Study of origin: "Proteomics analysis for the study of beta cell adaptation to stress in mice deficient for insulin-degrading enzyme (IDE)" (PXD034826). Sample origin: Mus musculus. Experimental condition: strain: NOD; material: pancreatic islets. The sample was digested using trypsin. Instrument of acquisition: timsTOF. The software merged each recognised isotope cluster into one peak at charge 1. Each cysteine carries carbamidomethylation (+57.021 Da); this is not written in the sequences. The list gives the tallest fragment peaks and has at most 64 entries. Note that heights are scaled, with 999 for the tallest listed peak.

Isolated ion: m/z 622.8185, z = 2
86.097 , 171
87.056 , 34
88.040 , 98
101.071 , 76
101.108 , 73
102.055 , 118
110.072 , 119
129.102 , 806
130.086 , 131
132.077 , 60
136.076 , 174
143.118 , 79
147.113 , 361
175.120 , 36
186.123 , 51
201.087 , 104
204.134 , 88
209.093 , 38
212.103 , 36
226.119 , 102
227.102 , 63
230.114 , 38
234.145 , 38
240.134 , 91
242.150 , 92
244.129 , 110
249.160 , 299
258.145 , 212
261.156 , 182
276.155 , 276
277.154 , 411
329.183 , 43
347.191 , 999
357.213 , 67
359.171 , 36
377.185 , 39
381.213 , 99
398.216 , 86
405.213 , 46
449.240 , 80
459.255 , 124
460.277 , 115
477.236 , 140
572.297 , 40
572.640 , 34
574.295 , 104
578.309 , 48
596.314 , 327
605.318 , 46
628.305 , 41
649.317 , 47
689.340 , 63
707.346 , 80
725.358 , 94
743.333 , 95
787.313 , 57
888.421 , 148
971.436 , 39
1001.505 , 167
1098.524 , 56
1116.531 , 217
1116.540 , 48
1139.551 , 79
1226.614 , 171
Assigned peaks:
  86.097 immonium L/I
  88.040 immonium D
  101.108 a1+
  102.055 immonium E
  110.072 immonium H
  129.102 y1-H2O+
  130.086 y1-NH3+
  136.076 immonium Y
  147.113 y1+
  186.123 y2-H2O+
  204.134 y2+
  226.119 b2-H2O+
  227.102 b2-NH3+
  244.129 b2+
  261.156 y3+
  357.213 b3+
  398.216 y4+
  578.309 y6-H2O+
  596.314 y6+
  649.317 b5+
  707.346 y7-H2O+
  725.358 y7+
  888.421 y8+
  1001.505 y9+
  1098.524 b10+
  1116.531 y10+
Best match: KDLYEPTHGGK
Assignment confidence: firm
Could also be: none found
Modifications: none | Molecular formula: C55H85N15O18 | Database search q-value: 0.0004